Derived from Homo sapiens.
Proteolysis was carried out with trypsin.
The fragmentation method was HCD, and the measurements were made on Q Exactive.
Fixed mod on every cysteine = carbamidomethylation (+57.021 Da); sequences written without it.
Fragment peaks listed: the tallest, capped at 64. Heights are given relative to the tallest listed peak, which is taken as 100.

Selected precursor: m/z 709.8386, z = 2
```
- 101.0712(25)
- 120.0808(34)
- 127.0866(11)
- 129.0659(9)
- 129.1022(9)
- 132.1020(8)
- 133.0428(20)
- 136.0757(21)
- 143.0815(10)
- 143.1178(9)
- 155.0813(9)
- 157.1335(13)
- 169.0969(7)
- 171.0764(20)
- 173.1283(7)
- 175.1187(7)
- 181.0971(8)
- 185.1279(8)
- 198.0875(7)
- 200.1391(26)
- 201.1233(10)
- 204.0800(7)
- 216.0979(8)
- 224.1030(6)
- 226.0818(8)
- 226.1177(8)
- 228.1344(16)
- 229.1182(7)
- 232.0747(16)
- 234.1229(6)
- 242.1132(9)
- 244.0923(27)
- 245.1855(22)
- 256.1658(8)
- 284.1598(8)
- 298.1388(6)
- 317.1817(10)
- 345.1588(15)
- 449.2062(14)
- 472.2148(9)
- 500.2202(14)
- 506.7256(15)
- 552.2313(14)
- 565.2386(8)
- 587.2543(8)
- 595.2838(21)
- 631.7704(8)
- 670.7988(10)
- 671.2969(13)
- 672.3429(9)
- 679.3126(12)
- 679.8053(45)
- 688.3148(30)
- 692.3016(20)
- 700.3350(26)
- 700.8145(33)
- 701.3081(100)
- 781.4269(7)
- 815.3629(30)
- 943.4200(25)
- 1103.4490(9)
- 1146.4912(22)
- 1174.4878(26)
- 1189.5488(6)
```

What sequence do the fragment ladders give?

Precursor record: m/z 709.8386 | charge 2+ | neutral mass 1417.663 Da.

For the b series, read from the N-terminus and start from a proton (1.007):
b(n) 500.2202: +499.2129 = a gap, left open
b(n) 587.2543: +87.0341 = S
b(n) 700.3350: +113.0807 = L/I
b(n) 815.3629: +115.0279 = D
b(n) 943.4200: +128.0571 = Q
b(n) 1103.4490: +160.0290 = C(+57.02)
b(n) 1174.4878: +71.0388 = A
Subtracting water and the last b ion from MH+: 226.17 = tentatively L/I + L/I

That gives [499.2129]SLDQCA[226.17]; these steps do not settle the rest. Mass does not tell L from I, so L stands for either.

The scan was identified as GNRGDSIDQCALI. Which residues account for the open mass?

GNRGD weighs 499.214, for the gap of 499.2129.
LI weighs 226.168, for the gap of 226.17.
Total: 1417.662 Da calculated, 1417.663 Da from the precursor.

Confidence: 0.99
Peak annotations: y1 132.1020 | y2 245.1855 | b5 500.2202 | b6 587.2543 | b7 700.3350 | b8 815.3629 | b9 943.4200 | b9^2 472.2148 | b10 1103.4490 | b10^2 552.2313 | b11 1174.4878 | a7 672.3429 | a11 1146.4912 | imm. Q 101.0712 | imm. C(cam) 133.0428